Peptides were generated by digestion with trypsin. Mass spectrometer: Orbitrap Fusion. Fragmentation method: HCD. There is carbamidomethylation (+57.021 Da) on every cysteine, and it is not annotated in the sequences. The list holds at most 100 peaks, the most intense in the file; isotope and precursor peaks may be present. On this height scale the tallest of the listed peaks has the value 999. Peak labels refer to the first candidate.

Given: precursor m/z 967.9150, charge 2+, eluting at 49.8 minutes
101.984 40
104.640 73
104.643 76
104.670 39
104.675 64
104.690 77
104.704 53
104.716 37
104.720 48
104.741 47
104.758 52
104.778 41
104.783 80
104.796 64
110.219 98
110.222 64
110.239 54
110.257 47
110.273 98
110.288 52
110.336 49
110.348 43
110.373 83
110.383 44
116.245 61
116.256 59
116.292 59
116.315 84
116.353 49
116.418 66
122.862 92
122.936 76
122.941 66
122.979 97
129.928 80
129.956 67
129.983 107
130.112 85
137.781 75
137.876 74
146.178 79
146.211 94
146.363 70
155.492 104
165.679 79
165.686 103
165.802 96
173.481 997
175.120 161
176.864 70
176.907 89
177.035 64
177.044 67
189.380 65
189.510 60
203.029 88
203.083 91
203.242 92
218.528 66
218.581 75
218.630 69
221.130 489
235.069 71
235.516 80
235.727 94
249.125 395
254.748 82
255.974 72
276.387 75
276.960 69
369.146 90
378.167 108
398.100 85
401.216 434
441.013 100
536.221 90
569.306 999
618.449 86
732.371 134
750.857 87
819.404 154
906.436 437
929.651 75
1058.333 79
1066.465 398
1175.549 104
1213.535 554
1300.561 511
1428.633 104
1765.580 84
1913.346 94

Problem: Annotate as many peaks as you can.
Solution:
| m/z | ion |
|---|---|
| 175.120 | y1 +R |
| 401.216 | y3 +PE |
| 569.306 | y5 +PA |
| 732.371 | y6 +Y |
| 819.404 | y7 +S |
| 906.436 | y8 +S |
| 1066.465 | y9 +C |
| 1213.535 | y10 +F |
| 1300.561 | y11 +S |
| 1428.633 | y12 +Q |
| 249.125 | b2 +TF |
| 378.167 | b3 +E |
| 221.130 | a2 |

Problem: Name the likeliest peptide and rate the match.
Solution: TFEEQSFCSSYPAPER - very high, 99%

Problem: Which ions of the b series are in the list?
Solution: b2 and b3.

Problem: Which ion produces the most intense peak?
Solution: mz=569.306; ion=y5; description=the last 5 residues (PAPER), charge 1+

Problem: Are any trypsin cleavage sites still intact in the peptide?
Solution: None.

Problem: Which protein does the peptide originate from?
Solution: Uncharacterized protein (DVU_1826, Q72B13), residues 39 to 54.